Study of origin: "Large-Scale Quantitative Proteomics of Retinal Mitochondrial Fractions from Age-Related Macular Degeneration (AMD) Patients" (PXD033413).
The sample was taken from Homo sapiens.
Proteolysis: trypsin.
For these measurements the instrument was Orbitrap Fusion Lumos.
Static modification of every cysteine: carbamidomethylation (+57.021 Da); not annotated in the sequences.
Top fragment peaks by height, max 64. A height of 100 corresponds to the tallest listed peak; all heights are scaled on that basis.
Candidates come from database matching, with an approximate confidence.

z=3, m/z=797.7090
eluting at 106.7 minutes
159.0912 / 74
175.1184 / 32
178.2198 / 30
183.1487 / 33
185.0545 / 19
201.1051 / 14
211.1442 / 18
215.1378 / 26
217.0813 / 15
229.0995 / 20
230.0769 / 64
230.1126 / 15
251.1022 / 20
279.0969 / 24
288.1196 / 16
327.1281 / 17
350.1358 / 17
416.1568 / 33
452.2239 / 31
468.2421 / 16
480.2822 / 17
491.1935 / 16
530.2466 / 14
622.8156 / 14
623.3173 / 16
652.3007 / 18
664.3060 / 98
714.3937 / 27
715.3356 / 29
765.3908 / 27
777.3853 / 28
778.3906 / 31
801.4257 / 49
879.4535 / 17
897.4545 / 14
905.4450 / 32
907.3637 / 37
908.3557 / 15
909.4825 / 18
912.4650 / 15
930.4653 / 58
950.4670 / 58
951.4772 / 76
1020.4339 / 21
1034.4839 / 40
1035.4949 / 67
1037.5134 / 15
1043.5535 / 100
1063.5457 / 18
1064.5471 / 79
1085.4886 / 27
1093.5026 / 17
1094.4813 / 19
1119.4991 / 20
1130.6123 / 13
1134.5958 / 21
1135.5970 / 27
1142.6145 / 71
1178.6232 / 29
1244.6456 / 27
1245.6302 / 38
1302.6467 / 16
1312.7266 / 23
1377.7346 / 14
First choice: DNPMFDTEEGIVLESPHYAVK
Estimated confidence: very likely, 90%
Alternatives: none
Mods: none; Elemental formula: C106H159N25O36S; Intensity explained: 23%; Backbone bonds with an ion: 9 of 20; From protein: Protein PALS1 (PALS1, Q8N3R9); Taxon: Homo sapiens; Measured neutral mass: 2390.105 Da; Cleavage: one end was not made by the enzyme; Stretches of unproven order: D1-N2, M4-E9, G10-I11, P16-H17, Y18-K21
Labelled peaks: [(480.2822, "y4"), (714.3937, "y6"), (801.4257, "y7"), (930.4653, "y8"), (1043.5535, "y9"), (1142.6145, "y10"), (1312.7266, "y12"), (230.0769, "b2"), (327.1281, "b3"), (912.4650, "y8-H2O"), (491.1935, "internal PMFD")]